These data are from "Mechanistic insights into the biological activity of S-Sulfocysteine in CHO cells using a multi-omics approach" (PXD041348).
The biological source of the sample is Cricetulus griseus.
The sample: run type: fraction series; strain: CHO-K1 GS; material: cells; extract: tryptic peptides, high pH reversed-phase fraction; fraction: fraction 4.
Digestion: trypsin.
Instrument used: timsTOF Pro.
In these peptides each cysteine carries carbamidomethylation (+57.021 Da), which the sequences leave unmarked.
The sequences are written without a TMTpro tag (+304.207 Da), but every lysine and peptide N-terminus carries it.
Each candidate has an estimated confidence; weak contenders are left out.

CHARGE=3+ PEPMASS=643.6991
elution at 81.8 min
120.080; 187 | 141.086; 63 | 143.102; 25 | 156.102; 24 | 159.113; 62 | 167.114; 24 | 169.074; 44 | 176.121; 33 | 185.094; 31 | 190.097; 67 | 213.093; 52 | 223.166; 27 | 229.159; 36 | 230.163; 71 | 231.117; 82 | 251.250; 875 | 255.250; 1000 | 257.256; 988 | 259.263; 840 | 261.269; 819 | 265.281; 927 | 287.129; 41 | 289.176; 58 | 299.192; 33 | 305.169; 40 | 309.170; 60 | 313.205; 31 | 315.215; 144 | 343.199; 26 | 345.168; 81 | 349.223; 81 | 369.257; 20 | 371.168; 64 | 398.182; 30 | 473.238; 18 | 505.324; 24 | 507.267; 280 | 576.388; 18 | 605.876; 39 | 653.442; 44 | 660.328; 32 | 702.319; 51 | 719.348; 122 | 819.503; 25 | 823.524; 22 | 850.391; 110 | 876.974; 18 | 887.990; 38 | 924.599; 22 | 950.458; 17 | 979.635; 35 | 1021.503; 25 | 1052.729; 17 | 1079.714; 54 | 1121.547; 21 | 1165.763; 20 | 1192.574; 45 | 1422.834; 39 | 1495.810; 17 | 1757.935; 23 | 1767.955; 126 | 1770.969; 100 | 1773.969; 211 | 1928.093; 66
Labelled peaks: 507.27 (y4), 719.35 (y6 +PD), 850.39 (y7 +M), 1121.55 (y10 +TAV), 1192.57 (y11 +A), 369.26 (b1++ +K), 1079.71 (b5), 605.88 (b6++ +M), 1422.83 (b8 +PD), 702.32 (y6-NH3), 120.08 (imm. F)
Rank 1: KATAVMPDGQFR
Chance of being right: 0.65